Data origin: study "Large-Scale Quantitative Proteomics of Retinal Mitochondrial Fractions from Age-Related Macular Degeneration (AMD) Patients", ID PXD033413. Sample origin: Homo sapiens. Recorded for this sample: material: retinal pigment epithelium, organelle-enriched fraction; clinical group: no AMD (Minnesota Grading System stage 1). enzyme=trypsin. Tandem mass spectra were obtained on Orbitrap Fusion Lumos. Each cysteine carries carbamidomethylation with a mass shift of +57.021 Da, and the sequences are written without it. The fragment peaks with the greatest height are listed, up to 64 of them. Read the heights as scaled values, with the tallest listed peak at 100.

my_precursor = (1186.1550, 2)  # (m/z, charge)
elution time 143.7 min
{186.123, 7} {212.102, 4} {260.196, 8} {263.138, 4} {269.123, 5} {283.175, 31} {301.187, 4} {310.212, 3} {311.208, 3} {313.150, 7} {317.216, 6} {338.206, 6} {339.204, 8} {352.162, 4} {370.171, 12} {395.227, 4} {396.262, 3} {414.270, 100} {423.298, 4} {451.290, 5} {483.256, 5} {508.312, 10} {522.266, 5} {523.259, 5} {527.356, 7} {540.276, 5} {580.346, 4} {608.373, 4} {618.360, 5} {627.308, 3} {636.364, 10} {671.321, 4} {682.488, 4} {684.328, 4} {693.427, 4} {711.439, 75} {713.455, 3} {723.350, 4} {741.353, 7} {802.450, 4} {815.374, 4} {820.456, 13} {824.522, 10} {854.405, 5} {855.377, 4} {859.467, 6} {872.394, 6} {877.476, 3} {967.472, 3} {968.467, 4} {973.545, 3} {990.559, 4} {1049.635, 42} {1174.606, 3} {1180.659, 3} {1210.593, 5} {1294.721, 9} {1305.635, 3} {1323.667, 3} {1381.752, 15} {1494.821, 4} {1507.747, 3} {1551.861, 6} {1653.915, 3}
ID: (pyro)-QILLGPNTGLSGGMPGALPSLPGKI - confident
Mass error: -1.1 ppm
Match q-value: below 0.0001
From protein: Mitochondrial import receptor subunit TOM22 homolog (TOMM22, Q9NS69)
Location: 118-142
Organism: Homo sapiens
Precursor neutral mass: 2370.295 Da
Residues the ladder does not order: Q1-L3, P6-T8, G12-M14, P15-A17, P19-S20, K24-I25
Matched peaks: 186.123 -> int(GK), 212.102 -> int(PN), 260.196 -> y2, 269.123 -> int(GPN), 283.175 -> int(PGK), 310.212 -> a3, 313.150 -> int(PNT), 317.216 -> y3, 338.206 -> b3, 339.204 -> int(PGAL), 370.171 -> int(GPNT), 395.227 -> int(PSLP), 396.262 -> y4-H2O, 414.270 -> y4, 423.298 -> a4, 451.290 -> b4, 483.256 -> int(PNTGL), 508.312 -> b5, 527.356 -> y5, 580.346 -> int(PSLPGK), 693.427 -> y7-H2O, 711.439 -> y7, 802.450 -> b8-H2O, 820.456 -> b8, 824.522 -> y8, 859.467 -> b9-H2O, 877.476 -> b9, 973.545 -> b10-NH3, 990.559 -> b10, 1049.635 -> y11, 1174.606 -> b13-NH3, 1294.721 -> y14, 1305.635 -> b14-NH3, 1381.752 -> y15, 1494.821 -> y16, 1551.861 -> y17